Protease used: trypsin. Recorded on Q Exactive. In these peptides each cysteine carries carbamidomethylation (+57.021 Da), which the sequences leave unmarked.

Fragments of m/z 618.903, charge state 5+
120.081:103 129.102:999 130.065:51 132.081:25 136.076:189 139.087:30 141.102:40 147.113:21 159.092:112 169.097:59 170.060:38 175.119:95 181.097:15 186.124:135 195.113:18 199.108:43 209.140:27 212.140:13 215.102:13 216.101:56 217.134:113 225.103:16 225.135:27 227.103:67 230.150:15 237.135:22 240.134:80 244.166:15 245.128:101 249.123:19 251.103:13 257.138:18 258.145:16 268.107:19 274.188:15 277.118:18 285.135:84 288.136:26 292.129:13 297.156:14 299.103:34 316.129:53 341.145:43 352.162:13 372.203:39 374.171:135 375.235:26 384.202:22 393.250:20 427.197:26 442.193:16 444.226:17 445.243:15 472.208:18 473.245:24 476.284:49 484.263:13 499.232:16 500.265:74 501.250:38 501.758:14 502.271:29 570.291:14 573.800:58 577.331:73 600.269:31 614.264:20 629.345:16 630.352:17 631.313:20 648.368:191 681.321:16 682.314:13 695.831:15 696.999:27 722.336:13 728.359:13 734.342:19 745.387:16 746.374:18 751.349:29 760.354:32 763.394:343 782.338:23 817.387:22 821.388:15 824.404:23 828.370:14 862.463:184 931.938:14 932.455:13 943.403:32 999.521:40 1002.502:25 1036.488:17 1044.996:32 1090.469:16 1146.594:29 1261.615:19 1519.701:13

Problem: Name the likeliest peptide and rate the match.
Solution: GKWEKPFEPENTKEEDFHVDATTTVR
Conf.: 99%

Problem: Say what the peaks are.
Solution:
175.119 → y1
274.188 → y2
375.235 → y3
476.284 → y4
577.331 → y5
648.368 → y6
763.394 → y7
862.463 → y8
999.521 → y9
500.265 → y9 2+
1146.594 → y10
573.800 → y10 2+
1261.615 → y11
631.313 → y11 2+
695.831 → y12 2+
1519.701 → y13
760.354 → y13 2+
824.404 → y14 2+
1044.996 → y18 2+
696.999 → y18 3+
821.388 → y21 3+
186.124 → b2
372.203 → b3
501.250 → b4
629.345 → b5
1002.502 → b8
501.758 → b8 2+
630.352 → y6-H2O
745.387 → y7-H2O
746.374 → y7-NH3
751.349 → y13-H2O 2+
1036.488 → y18-NH3 2+
169.097 → b2-NH3
199.108 → internal EP-CO
209.140 → internal HV-CO
212.140 → internal TK-H2O
215.102 → internal VD
217.134 → internal PF-CO
227.103 → internal EP
230.150 → internal TK
237.135 → internal HV
240.134 → internal EK-H2O
245.128 → internal PF
249.123 → internal FE-CO
257.138 → internal FH-CO
258.145 → internal EK
277.118 → internal FE
285.135 → internal FH
288.136 → internal WE-CO
316.129 → internal WE
341.145 → internal PEN
352.162 → internal HVD
374.171 → internal PFE
384.202 → internal FHV
442.193 → internal PENT
444.226 → internal KWE
499.232 → internal DFHV
570.291 → internal PENTK
600.269 → internal PFEPE
120.081 → Imm-F
159.092 → Imm-W

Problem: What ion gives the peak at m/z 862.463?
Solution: m/z 862.463 is identified as y8, representing the last 8 residues (VDATTTVR), charge 1+.

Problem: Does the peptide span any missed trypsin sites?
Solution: Cleavage did not occur after K2 and K13; the total is 2.

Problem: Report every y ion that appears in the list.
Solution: y1, y2, y3, y4, y5, y6, y7, y8, y9, y10, y11, y12, y13, y14, y18 and y21.